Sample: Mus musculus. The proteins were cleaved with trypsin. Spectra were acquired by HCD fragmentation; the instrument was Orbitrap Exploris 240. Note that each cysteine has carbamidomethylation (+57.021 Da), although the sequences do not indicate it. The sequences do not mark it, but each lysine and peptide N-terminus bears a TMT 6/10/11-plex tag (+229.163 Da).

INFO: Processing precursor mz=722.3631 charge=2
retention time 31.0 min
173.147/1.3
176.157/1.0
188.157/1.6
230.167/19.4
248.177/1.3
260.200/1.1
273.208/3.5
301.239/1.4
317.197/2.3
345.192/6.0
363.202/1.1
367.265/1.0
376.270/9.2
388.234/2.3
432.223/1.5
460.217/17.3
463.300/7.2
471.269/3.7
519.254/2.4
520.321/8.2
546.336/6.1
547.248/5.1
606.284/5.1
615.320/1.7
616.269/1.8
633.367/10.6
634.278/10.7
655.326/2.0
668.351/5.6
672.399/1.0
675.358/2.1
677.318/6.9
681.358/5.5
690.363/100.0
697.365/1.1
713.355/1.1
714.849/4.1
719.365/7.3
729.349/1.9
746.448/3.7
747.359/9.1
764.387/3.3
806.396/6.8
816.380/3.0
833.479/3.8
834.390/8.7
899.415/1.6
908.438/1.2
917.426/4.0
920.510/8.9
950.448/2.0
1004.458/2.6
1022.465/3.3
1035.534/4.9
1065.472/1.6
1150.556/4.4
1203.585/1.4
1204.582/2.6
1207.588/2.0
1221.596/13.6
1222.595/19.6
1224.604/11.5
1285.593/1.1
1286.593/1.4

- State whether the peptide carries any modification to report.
  Yes, as follows: oxidation on M7.

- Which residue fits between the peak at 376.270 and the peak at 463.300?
  The step is 87.030; serine (S) has residue mass 87.032 and matches it.

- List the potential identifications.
  DDSSLSM(+15.99)SK
Chance of being right: 99%

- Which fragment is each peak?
  230.167 [cleaved tag], 317.197 [a1], 345.192 [b1], 376.270 [y1], 432.223 [a2], 460.217 [b2], 463.300 [y2], 519.254 [a3], 546.336 [y3-64], 547.248 [b3], 606.284 [a4], 616.269 [b4-18], 633.367 [y4-64], 634.278 [b4], 690.363 [precursor-64^2+], 697.365 [y4], 713.355 [precursor-18^2+], 719.365 [a5], 729.349 [b5-18], 746.448 [y5-64], 747.359 [b5], 806.396 [a6], 816.380 [b6-18], 833.479 [y6-64], 834.390 [b6], 917.426 [b7-64], 920.510 [y7-64], 1004.458 [b8-64], 1035.534 [y8-64]

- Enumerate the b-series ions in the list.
  b1, b2, b3, b4, b5 and b6.

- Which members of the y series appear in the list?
  y1, y2 and y4.

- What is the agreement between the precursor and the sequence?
  Theoretical m/z = 722.3737, thus error = -14.7 ppm.